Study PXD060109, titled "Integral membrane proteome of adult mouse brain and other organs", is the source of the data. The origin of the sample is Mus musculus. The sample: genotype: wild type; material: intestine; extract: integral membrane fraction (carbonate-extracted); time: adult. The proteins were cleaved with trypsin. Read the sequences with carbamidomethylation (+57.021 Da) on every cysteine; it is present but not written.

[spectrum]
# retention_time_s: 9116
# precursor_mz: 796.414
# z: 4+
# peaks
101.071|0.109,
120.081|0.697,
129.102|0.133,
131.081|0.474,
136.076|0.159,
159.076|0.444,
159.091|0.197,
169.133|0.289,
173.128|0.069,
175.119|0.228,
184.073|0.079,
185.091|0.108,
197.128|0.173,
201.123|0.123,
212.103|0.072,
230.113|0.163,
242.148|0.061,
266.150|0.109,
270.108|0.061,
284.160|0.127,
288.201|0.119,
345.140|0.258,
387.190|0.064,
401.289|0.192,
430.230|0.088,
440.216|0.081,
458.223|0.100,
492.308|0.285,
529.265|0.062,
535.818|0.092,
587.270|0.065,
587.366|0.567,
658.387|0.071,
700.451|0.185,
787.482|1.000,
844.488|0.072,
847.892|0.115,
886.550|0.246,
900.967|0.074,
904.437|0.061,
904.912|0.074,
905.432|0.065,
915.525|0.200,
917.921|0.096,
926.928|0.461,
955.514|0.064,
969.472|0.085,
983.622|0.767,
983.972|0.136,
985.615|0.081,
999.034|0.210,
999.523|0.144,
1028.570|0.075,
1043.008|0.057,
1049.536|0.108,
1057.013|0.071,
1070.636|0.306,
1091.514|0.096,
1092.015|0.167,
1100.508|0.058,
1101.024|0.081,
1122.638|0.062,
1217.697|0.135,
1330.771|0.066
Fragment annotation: [(175.119, "y1"), (288.201, "y2"), (401.289, "y3"), (587.366, "y4"), (700.451, "y5"), (787.482, "y6"), (886.550, "y7"), (492.308, "y8++"), (1070.636, "y9"), (535.818, "y9++"), (1217.697, "y10"), (1330.771, "y11"), (900.967, "y15++"), (999.034, "y17++"), (1049.536, "y18++"), (159.076, "b2"), (230.113, "b3"), (345.140, "b4"), (458.223, "b5"), (529.265, "b6"), (212.103, "b3-H2O"), (440.216, "b5-H2O"), (131.081, "a2"), (430.230, "a5"), (169.133, "int PV-CO"), (173.128, "int VT-CO"), (185.091, "int SP"), (197.128, "int PV"), (201.123, "int VT"), (242.148, "int LQ"), (266.150, "int SPV-H2O"), (284.160, "int SPV"), (387.190, "int DIAS"), (101.071, "imm. Q"), (120.081, "imm. F"), (159.091, "imm. W")]
Candidate: SAADIASEVLQTPVTMTDLFSPVSIWLLR + a sodium ion in place of a proton (+21.982 Da) (site open) (probable)
From protein: UDP-glucuronosyltransferase 1A7 (Ugt1a7, Q6ZQM8)
Position in protein: 227-255
Precursor neutral mass: 3181.627 Da